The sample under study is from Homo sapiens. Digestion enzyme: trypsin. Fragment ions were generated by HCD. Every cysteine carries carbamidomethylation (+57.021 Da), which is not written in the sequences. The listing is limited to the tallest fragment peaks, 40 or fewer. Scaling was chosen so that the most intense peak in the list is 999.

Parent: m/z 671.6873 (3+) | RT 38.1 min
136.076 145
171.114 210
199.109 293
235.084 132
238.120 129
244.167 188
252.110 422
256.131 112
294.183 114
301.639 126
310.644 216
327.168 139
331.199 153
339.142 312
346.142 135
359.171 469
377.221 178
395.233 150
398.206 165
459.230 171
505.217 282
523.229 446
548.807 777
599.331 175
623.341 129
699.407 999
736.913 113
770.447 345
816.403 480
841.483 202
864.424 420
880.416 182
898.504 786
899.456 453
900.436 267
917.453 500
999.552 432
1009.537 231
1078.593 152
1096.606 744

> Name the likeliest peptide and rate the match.
NHSPSPPVTPTGAAPSLASPK
Assignment confidence: 99%

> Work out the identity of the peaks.
171.114 = internal-TP-CO | 199.109 = internal-TP | 235.084 = b2-NH3 | 238.120 = internal-PTG-H2O | 244.167 = y2 | 252.110 = b2 | 256.131 = internal-PTG | 294.183 = internal-PPV | 301.639 = b6-H2O^2 | 310.644 = b6^2 | 327.168 = internal-PTGA | 331.199 = y3 | 339.142 = b3 | 359.171 = b7^2 | 395.233 = internal-PPVT | 398.206 = internal-PTGAA | 459.230 = b9^2 | 505.217 = b5-H2O | 523.229 = b5 | 548.807 = y12^2 | 599.331 = y13^2 | 699.407 = y7 | 736.913 = y16-H2O^2 | 770.447 = y8 | 816.403 = b8 | 841.483 = y9 | 898.504 = y10 | 917.453 = b9 | 999.552 = y11 | 1078.593 = y12-H2O | 1096.606 = y12

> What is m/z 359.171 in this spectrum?
Assignment for m/z 359.171: b7^2, i.e. the first 7 residues (NHSPSPP), charge 2+.

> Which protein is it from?
NHS-like protein 1 (NHSL1, Q5SYE7), residues 1384 to 1404.

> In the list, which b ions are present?
b2, b3, b5, b6, b7, b8 and b9.

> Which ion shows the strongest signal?
The peak at m/z 699.407 comes from y7, that is, the last 7 residues (PSLASPK), charge 1+.